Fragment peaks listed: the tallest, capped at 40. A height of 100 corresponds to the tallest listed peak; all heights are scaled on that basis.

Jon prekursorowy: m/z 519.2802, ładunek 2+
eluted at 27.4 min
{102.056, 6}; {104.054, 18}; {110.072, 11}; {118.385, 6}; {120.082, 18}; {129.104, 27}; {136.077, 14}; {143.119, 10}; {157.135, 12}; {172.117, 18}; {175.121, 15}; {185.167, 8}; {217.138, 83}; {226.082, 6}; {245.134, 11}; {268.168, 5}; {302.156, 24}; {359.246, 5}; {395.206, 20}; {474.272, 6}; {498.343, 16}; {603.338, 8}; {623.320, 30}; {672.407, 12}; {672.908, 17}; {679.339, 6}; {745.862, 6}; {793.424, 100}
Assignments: 175.121 y_1 | 395.206 y_3 | 623.320 y_5 | 793.424 y_7 | 245.134 b_2 | 302.156 b_3 | 217.138 a_2 | 104.054 immonium M | 136.077 immonium Y
Ranking:
1. MIGIIDYGR: 0.98
Modifications: none; Formula: C46H76N12O13S; Monoisotopic mass: 1036.5376 Da; Intensity explained: 61%; Bond coverage: 5 of 8; Protein match: Imidazole glycerol phosphate synthase subunit HisH (hisH, A0A8S0XZ70); Residues: 1-9; Organism: Acididesulfobacillus acetoxydans

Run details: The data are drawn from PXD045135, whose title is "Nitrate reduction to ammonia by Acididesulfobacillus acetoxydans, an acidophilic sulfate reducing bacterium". The sample derives from Acididesulfobacillus acetoxydans. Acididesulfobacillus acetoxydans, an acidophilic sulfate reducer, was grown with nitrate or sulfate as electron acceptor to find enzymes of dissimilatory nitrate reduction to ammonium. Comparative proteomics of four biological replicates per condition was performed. Proteins were proteolysed with trypsin. Instrument used: Orbitrap Exploris 480. Fragmentation used: HCD.